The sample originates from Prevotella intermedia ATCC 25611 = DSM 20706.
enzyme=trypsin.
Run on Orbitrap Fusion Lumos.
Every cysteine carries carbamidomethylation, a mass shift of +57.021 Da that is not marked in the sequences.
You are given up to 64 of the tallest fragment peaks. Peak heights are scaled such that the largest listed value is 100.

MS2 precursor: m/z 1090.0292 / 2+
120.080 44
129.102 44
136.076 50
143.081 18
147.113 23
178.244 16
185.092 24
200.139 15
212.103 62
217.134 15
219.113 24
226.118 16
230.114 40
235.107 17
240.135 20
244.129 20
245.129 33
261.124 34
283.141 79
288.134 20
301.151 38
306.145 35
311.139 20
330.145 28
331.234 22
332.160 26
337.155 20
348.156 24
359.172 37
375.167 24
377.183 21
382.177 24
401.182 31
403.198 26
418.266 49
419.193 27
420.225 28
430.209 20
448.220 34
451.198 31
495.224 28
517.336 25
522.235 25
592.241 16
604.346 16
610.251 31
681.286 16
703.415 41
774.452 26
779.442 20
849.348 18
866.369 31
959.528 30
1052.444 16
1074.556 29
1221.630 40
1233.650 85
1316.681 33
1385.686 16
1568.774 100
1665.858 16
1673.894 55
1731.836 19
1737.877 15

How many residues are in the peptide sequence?
Residues: 20.

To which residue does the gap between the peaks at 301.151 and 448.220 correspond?
The gap is 147.069, which matches phenylalanine (F), residue mass 147.068.

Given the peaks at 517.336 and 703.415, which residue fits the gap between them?
The residue mass of tryptophan (W) is 186.079, which matches the gap of 186.079.

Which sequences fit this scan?
1. AASAFYPSYFDANAWVSAIK (very strong)

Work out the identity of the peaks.
120.08 = imm F, 129.10 = y_1-H2O, 136.08 = imm Y, 143.08 = b_2, 147.11 = y_1, 185.09 = int(PS), 212.10 = b_3-H2O, 219.11 = int(AF), 230.11 = b_3, 261.12 = int(YP), 283.14 = b_4-H2O, 288.13 = int(SAF-H2O), 301.15 = b_4, 306.15 = int(SAF), 311.14 = int(FY), 330.15 = int(YPS-H2O), 331.23 = y_3, 348.16 = int(YPS), 377.18 = int(ASAF), 382.18 = int(AFY), 418.27 = y_4, 420.23 = a_5, 430.21 = b_5-H2O, 448.22 = b_5, 495.22 = int(FYPS), 517.34 = y_5, 610.25 = int(PSYFD), 681.29 = int(PSYFDA), 703.42 = y_6, 774.45 = y_7, 959.53 = y_9, 1074.56 = y_10, 1221.63 = y_11, 1568.77 = y_14, 1731.84 = y_15

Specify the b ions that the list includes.
b2, b3, b4 and b5.

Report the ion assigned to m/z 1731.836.
At m/z 1731.836: y_15, corresponding to the last 15 residues (YPSYFDANAWVSAIK), charge 1+.